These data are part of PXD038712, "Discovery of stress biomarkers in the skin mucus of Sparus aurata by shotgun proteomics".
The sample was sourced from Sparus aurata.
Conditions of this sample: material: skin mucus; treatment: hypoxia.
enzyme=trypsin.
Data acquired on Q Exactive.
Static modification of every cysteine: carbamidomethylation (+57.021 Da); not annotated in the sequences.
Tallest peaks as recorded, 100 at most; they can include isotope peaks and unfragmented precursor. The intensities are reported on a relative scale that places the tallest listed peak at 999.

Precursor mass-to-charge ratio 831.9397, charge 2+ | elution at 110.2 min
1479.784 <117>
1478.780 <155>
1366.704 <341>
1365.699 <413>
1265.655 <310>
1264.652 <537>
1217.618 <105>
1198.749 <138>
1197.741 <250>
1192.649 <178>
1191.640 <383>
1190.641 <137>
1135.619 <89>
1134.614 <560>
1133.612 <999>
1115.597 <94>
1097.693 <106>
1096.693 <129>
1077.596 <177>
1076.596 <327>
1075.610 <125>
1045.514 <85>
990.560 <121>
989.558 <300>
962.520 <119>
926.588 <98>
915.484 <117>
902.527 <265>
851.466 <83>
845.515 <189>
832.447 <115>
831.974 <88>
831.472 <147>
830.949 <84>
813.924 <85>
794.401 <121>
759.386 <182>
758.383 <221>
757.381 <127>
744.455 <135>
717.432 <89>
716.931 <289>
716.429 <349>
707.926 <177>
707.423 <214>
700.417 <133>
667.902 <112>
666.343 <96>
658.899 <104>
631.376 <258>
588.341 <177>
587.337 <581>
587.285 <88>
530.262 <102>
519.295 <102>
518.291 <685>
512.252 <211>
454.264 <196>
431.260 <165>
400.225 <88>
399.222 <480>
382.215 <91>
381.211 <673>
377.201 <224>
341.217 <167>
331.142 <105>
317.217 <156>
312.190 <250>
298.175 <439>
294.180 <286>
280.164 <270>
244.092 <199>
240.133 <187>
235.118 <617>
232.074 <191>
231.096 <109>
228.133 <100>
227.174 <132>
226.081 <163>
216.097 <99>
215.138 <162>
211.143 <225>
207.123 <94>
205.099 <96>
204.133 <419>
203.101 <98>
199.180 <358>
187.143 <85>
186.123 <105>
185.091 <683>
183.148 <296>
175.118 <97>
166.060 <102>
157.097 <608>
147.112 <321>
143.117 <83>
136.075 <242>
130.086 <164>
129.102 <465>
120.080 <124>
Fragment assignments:
147.112: y1+
204.133: y2+
317.217: y3+
431.260: y4+
518.291: y5+
631.376: y6+
744.455: y7+
902.527: y9+
989.558: y10+
1076.596: y11+
1133.612: y12+
1264.652: y13+
1365.699: y14+
1478.780: y15+
185.091: b2+
298.175: b3+
399.222: b4+
530.262: b5+
587.285: b6+
129.102: y1-H2O+
130.086: y1-NH3+
186.123: y2-H2O+
1115.597: y12-H2O+
280.164: b3-H2O+
381.211: b4-H2O+
512.252: b5-H2O+
157.097: a2+
183.148: int PL-CO
187.143: int LT-CO
199.180: int LI-CO
211.143: int PL
215.138: int LT
227.174: int LI
228.133: int NL
294.180: int PLT-H2O
312.190: int PLT
382.215: b4-H2O+ isotope
400.225: b4+ isotope
519.295: y5+ isotope
990.560: y10+ isotope
1077.596: y11+ isotope
1134.614: y12+ isotope
1135.619: y12+ 2nd isotope
1265.655: y13+ isotope
1366.704: y14+ isotope
1479.784: y15+ isotope
Possible identities:
1. SPLTMGSSGTLISNLGK (firm)
Calculated monoisotopic mass: 1661.8658 Da
Matched intensity: 60%
Cleavages seen: 14 of 16
Another precursor seems to contribute: TEPHTGLLLLPITEK, charge 2, m/z 831.48; its peaks: b2+ 231.096, y3+ 377.201, y5+ 587.337, y6+ 700.417, y8+ 926.588, b9+ 962.520, b10+ 1075.610, y10+ 1096.693, y11+ 1197.741